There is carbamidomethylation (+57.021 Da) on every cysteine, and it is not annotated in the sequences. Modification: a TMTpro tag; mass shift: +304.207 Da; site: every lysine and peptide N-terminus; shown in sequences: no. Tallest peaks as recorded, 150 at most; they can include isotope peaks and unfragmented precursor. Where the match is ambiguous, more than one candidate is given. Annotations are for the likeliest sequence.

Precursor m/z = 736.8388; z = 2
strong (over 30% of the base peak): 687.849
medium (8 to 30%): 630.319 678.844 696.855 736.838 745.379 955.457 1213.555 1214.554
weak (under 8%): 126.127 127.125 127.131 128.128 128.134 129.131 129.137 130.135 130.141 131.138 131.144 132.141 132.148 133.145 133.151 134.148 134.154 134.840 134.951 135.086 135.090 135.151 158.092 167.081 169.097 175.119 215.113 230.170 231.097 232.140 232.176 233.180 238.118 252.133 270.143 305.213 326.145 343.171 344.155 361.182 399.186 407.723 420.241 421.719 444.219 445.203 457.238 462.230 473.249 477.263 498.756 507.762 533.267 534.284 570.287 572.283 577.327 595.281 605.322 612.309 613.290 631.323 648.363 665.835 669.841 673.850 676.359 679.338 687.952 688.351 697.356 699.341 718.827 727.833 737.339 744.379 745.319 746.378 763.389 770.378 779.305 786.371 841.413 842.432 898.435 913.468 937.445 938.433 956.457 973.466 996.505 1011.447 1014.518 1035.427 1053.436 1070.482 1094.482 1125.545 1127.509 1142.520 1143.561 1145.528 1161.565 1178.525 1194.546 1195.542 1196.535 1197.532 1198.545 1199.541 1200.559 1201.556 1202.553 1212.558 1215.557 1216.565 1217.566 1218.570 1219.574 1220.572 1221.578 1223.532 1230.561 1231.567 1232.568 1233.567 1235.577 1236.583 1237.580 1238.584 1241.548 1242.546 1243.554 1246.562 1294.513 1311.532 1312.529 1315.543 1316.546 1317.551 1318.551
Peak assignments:
175.119	y1
232.140	y2
361.182	y3
462.230	y4
533.267	y5
630.319	y6
1053.436	y11
420.241	b1
477.263	b2
534.284	b3
605.322	b4
676.359	b5
1011.447	b8
158.092	y1-NH3
215.113	y2-NH3
343.171	y3-H2O
344.155	y3-NH3
444.219	y4-H2O
445.203	y4-NH3
612.309	y6-H2O
613.290	y6-NH3
699.341	y7-H3PO4
779.305	y7-H2O
770.378	y8-H3PO4
841.413	y9-H3PO4
898.435	y10-H3PO4
955.457	y11-H3PO4
1035.427	y11-H2O
745.379	b6-H3PO4
842.432	b7-H3PO4
913.468	b8-H3PO4
1014.518	b9-H3PO4
1094.482	b9-H2O
1143.561	b10-H3PO4
1223.532	b10-H2O
577.327	a4
648.363	a5
687.849	parent-H3PO4++
727.833	parent-H2O++
736.838	parent++
169.097	int. PA
231.097	int. TE
252.133	int. PAT-H2O
270.143	int. PAT
399.186	int. PATE
305.213	cleaved tag
126.127	reporter
127.125	reporter
127.131	reporter
128.128	reporter
128.134	reporter
129.131	reporter
129.137	reporter
130.135	reporter
130.141	reporter
131.138	reporter
131.144	reporter
132.141	reporter
132.148	reporter
133.145	reporter
133.151	reporter
134.148	reporter
134.154	reporter
135.151	reporter
631.323	y6 13C
688.351	parent-H3PO4++ 13C
737.339	parent++ 13C
746.378	b6-H3PO4 13C
956.457	y11-H3PO4 13C
Ranked matches:
#1 DGGAAS(ph)PATEGR, probability 99%
Theoretical neutral mass: 1471.6629 Da; Bonds covered: 11 of 11; Stretches of unproven order: none

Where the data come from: The sample is from Homo sapiens. Conditions of this sample: run type: fraction series; extract: Fe-NTA phosphopeptide enrichment; fraction: 17. Digestion enzyme: trypsin. For these measurements the instrument was Orbitrap Ascend and fragmentation was done by HCD.